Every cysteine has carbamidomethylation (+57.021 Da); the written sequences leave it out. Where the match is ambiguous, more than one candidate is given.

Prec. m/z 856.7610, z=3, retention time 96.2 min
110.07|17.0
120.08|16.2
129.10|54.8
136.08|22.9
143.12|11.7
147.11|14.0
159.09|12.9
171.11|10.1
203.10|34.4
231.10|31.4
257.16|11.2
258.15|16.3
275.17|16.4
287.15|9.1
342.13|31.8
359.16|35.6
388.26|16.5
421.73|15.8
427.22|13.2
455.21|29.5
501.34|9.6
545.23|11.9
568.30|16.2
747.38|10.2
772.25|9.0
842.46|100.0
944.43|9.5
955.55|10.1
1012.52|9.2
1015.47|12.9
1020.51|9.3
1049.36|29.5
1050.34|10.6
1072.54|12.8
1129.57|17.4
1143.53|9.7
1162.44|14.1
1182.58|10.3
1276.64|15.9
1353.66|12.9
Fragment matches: 147.11 y1+, 275.17 y2+, 388.26 y3+, 501.34 y4+, 842.46 y7+, 421.73 y7++, 955.55 y8+, 1012.52 y17++, 231.10 b2+, 359.16 b3+, 545.23 b4+, 129.10 y1-H2O+, 257.16 y2-H2O+, 258.15 y2-NH3+, 342.13 b3-NH3+, 203.10 a2+, 455.21 int IPED, 568.30 int PEDII, 136.08 immonium Y, 159.09 immonium W
Top candidate: TEQWYGTQYKQEAIPEDIIQK 90%
Modifications: none; Calculated mass: 2567.2544 Da; Precursor error: +2.6 ppm; Intensity explained: 66%; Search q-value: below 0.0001; Species: Mus musculus; Neutral mass: 2567.261 Da; Order taken from the database: T1-E2, Y5-A13, P15-D17
Another precursor seems to contribute: DMHGDSEYNIMFGPDICGPGTKK (3+), giving 747.38 y7+, 1049.36 b9+, 1072.54 y10+, 1129.57 y11+, 1162.44 b10+, 1276.64 y12+

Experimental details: This sample is of Mus musculus origin. Proteolysis: trypsin. The instrument in this experiment was Orbitrap Exploris 480; ions were fragmented by HCD.